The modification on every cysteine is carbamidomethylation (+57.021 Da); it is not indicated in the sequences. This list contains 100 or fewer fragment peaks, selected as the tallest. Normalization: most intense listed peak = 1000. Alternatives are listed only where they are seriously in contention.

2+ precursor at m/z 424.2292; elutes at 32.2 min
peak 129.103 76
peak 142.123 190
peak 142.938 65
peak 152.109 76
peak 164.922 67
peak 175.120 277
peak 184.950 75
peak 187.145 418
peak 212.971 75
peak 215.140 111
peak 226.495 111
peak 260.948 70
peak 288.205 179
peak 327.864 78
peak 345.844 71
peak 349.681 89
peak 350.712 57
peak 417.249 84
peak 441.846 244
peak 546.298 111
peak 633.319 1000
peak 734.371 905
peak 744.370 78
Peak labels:
- 175.120: y1
- 187.145: a2
- 215.140: b2
- 288.205: y2
- 417.249: y3
- 633.319: y5
- 734.371: y6
Rank 1: ITSEELR
Conf.: very high, 99%
Modified residues: none
Elemental formula: C35H62N10O14
Monoisotopic mass: 846.4447 Da
Mass error: -1.0 ppm
Intensity explained: 66%
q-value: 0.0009
Protein: Protein DIA2 (DIA2, Q08496)
Position in protein: 290-296

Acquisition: The sample comes from Saccharomyces cerevisiae. Peptides were generated by digestion with trypsin. Recorded on Orbitrap Exploris 480.